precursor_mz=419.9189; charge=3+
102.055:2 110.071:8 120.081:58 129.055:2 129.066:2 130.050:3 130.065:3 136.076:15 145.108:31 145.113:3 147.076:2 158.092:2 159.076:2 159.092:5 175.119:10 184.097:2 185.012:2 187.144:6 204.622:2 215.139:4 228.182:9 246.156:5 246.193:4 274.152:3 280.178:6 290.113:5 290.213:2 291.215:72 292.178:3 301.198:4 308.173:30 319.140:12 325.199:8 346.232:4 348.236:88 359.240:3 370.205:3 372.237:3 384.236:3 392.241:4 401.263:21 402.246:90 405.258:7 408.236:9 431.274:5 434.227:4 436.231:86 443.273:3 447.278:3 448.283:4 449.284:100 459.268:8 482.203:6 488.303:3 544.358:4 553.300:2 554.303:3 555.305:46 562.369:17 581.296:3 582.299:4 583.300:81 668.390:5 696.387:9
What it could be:
#1 [+144.1021]-YQFLITGK[+144.1021] (confidence 99%)
Precursor mass error: -1.9 ppm
Intensity explained: 71%
Bonds covered: 7 of 7
Residues whose order the peaks leave open: none
What each peak is: y1 291.22, y2 348.24, y3 449.28, y4 562.37, b1 308.17, b2 436.23, b3 583.30, b4 696.39, y3-H2O 431.27, y4-H2O 544.36, a1 280.18, a2 408.24, a3 555.31, a4 668.39, int(TG) 159.08, int(IT-CO) 187.14, int(IT) 215.14, imm. F 120.08, imm. Y 136.08, intact tag 145.11

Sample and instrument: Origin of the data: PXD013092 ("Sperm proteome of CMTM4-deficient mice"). Derived from Mus musculus. Experimental condition: material: sperm; itraq mix: Cmtm4 knockout and wild type. Cleavage enzyme: trypsin. The measurements were made on Q Exactive.